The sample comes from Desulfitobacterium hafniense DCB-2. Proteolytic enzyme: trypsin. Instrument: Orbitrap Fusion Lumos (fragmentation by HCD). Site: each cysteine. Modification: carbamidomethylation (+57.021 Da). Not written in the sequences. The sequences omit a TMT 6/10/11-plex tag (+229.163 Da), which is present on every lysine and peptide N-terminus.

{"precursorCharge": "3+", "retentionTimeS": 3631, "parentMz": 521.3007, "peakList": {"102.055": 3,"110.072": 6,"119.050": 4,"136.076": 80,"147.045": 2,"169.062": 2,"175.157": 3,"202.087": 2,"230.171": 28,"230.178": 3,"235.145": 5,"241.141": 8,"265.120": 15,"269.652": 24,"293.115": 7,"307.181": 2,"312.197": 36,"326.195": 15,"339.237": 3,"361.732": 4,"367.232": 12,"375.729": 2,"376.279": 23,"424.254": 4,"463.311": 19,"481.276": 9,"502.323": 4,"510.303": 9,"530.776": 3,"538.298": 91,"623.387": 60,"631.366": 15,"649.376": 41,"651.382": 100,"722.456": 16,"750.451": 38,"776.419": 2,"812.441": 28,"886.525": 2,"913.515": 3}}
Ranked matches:
1. HGGGLVYEGSK - confident
PTMs: only the fixed ones | Calculated monoisotopic mass: 1560.8666 Da | Precursor mass error: +8.8 ppm | Intensity explained: 90% | Bond coverage: 9 of 10 | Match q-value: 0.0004 | Species: Desulfitobacterium hafniense | Order not shown by the fragments: E8-G9
Ions assigned: imm(E) 102.055, imm(H) 110.072, imm(Y) 136.076, tag ion 230.171, b3++ 241.141, int(YE-CO) 265.120, b4++ 269.652, int(YE) 293.115, b5++ 326.195, a1 339.237, b1 367.232, b6++ 375.729, y1 376.279, b2 424.254, y2 463.311, b3 481.276, y3-H2O 502.323, a4 510.303, b4 538.298, a5 623.387, y4-H2O 631.366, y4 649.376, b5 651.382, a6 722.456, b6 750.451, y5 812.441, b7 913.515